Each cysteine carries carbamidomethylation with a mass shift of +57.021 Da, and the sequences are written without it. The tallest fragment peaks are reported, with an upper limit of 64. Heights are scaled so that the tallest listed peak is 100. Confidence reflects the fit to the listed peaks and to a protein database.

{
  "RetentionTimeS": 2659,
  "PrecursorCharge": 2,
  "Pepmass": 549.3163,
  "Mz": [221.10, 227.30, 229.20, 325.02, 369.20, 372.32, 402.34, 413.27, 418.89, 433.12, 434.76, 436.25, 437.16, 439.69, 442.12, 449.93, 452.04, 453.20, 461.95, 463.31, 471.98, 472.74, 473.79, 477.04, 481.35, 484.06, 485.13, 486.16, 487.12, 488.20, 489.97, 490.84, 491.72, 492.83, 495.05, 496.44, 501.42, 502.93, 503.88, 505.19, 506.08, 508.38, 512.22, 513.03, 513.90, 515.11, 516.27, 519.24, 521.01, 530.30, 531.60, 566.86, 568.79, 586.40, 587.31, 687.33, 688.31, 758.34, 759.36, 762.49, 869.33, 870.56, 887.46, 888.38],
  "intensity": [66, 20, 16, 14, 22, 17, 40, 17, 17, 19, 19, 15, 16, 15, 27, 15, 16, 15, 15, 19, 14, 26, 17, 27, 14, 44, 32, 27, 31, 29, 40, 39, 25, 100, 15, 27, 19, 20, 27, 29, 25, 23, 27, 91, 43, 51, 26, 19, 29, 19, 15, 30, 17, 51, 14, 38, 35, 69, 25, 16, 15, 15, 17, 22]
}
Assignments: 402.34 -> y3 +INR | 515.11 -> y4 +I | 586.40 -> y5 +A | 687.33 -> y6 +T | 758.34 -> y7 +A | 887.46 -> y8 +E | 492.83 -> y9++ +P | 512.22 -> b5 | 587.31 -> y5 isotope | 759.36 -> y7 isotope
Leading candidate: LPEATAIINR - firm
Modified residues: none | Calculated mass: 1096.6241 Da | Explained intensity: 25% | Bonds covered: 7 of 9 | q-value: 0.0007 | Neutral mass: 1096.618 Da

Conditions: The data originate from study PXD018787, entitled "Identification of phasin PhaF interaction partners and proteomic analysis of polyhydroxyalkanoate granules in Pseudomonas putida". Origin (species): Pseudomonas putida KT2440. Experimental condition: strain: KT2440; material: PHA granules; medium: M63 nitrogen-limited minimal medium with 15 mM sodium octanoate; time: 24 hours; extract: glycerol gradient granule isolation. The proteins had been digested by trypsin. Note that the data were acquired on LTQ Orbitrap Velos with CID fragmentation. Fragment tolerance: 0.5 m/z.